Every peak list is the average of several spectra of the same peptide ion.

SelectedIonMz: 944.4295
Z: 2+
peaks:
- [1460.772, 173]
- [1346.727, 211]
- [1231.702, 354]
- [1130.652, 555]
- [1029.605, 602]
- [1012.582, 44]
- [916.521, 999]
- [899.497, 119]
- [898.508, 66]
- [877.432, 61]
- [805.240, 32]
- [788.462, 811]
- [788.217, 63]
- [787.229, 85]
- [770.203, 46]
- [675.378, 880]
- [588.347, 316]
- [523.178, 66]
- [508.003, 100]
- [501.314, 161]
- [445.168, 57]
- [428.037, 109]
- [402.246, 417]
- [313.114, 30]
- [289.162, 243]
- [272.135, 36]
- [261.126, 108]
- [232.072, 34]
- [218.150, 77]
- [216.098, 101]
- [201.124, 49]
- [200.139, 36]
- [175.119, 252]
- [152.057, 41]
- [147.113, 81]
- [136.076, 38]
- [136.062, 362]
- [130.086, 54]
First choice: MT(+79.97)N(+0.98)NDTTLQLSSVLNR
Match confidence: very likely, 90%
Lower-ranked matches: MT(+79.97)NN(+0.98)DTTLQLSSVLNR, long shot, 10%
Same sequence; the site is what is uncertain.
Calculated monoisotopic mass: 1886.8445 Da; Intensity explained: 80%; Protein match: Nitrogen regulatory protein (ptsN, P69829); Location: 1-16; Taxon: Escherichia coli
What each peak is, assuming the first: y_1 175.119, int(LS) 201.124, y_2-NH3 272.135, y_2 289.162, y_3 402.246, y_4 501.314, y_5 588.347, y_6 675.378, y_7 788.462, y_8-H2O 898.508, y_8-NH3 899.497, y_8 916.521, y_9-NH3 1012.582, y_9 1029.605, y_10 1130.652, y_11 1231.702, y_12 1346.727, y_13 1460.772

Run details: The sample was prepared from Escherichia coli. Fragmentation was carried out by HCD.